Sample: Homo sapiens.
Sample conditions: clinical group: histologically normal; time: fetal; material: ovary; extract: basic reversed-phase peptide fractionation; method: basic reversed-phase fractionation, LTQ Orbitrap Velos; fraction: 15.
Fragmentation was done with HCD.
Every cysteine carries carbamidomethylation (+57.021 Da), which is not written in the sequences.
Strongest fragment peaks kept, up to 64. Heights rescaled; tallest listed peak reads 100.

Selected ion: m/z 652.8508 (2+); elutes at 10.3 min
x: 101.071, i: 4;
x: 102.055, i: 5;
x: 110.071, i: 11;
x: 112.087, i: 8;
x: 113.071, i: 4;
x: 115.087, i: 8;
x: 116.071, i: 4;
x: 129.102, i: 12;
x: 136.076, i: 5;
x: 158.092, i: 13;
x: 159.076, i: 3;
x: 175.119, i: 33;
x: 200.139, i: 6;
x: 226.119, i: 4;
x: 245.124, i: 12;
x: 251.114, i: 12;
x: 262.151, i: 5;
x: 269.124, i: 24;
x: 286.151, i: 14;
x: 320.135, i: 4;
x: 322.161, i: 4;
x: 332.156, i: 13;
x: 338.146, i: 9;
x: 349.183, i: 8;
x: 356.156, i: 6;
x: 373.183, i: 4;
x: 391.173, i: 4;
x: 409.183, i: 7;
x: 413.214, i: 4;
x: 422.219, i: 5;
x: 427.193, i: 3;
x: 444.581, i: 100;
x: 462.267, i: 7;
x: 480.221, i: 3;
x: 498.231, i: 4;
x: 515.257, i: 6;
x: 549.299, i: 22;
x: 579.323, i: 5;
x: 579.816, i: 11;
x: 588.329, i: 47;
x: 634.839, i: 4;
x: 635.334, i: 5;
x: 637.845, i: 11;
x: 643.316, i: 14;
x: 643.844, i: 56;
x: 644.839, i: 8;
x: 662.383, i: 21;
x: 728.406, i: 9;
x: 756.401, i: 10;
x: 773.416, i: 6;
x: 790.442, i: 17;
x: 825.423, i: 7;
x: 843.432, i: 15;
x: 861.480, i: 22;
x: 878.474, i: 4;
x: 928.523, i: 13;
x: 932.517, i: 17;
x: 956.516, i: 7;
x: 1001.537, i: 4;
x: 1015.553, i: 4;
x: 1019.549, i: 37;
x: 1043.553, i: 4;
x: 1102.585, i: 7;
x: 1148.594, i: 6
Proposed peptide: ERSAAQLSLSSR (0.99)
Modifications: none | Theoretical neutral mass: 1303.6844 Da | From protein: Prostaglandin E synthase 2 (PTGES2, Q9H7Z7) | Location: 88-99 | Species: Homo sapiens | Residues whose order the peaks leave open: none
Annotation: immonium Q (101.071), a1 (102.055), immonium R-NH3 (112.087), y1-NH3 (158.092), internal SA (159.076), y1 (175.119), y2-NH3 (245.124), y2 (262.151), b2-NH3 (269.124), b2 (286.151), b6^2 (322.161), y3-NH3 (332.156), y3 (349.183), b3-NH3 (356.156), b3 (373.183), b8-H2O^2 (413.214), b8^2 (422.219), b4-NH3 (427.193), y4 (462.267), b5-NH3 (498.231), b5 (515.257), y5 (549.299), y11-H2O^2 (579.323), y11-NH3^2 (579.816), y11^2 (588.329), b6 (643.316), prec-H2O^2 (643.844), y6 (662.383), a7 (728.406), b7 (756.401), y7-NH3 (773.416), y7 (790.442), b8-H2O (825.423), b8 (843.432), y8 (861.480), a9 (928.523), y9 (932.517), b9 (956.516), y10-H2O (1001.537), a10 (1015.553), y10 (1019.549), b10 (1043.553)